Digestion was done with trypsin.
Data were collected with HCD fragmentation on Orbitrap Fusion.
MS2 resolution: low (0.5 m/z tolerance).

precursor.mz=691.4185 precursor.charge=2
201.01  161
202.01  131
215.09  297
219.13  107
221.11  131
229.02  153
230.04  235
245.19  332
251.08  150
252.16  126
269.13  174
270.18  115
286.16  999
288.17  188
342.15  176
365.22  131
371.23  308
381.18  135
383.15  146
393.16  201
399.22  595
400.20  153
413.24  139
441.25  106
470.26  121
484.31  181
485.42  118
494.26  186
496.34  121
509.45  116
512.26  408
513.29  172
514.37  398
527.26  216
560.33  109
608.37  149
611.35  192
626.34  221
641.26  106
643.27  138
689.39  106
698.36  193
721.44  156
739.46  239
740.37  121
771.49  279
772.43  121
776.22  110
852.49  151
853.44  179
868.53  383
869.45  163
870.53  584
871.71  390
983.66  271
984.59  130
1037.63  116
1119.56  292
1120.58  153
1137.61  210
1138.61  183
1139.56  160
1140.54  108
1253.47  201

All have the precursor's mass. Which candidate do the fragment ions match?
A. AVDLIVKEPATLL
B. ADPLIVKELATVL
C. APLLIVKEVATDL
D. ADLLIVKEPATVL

A fits best. The b and y ions that match come to 14 for A, 1 for B, 2 for C and 3 for D.

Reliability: 99%
Annotation: y2 245.19, b3 286.16, a4 371.23, b4-18 381.18, b4 399.22, b4 13C 400.20, a5 484.31, b5-18 494.26, y5-18 496.34, b5 512.26, b5 13C 513.29, y5 514.37, b6 611.35, y6 643.27, b7-18 721.44, b7 739.46, b7 13C 740.37, y7 771.49, y7 13C 772.43, y8-18 852.49, b8 868.53, b8 13C 869.45, y8 870.53, y8 13C 871.71, y9 983.66, y9 13C 984.59, b11-18 1119.56, b11 1137.61, b11 13C 1138.61